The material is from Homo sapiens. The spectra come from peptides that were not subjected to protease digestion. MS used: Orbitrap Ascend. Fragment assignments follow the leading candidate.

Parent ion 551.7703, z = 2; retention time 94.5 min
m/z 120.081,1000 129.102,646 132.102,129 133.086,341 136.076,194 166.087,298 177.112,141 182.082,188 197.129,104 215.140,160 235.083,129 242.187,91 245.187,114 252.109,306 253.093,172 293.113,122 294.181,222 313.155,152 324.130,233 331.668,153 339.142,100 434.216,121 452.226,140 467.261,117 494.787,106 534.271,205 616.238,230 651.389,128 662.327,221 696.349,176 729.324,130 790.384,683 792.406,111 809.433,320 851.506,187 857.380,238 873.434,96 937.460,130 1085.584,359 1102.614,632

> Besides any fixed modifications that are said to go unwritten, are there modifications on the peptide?
No, none to report.

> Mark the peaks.
y1 166.087 | y2 313.155 | b2 253.093 | b3 324.130 | b5 534.271 | b6 662.327 | b6²⁺ 331.668 | b7 790.384 | b8 937.460 | b2-H2O 235.083 | int. PLQQ 467.261 | imm. F 120.081

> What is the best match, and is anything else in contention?
1. DHAPLQQFF: very high, 99%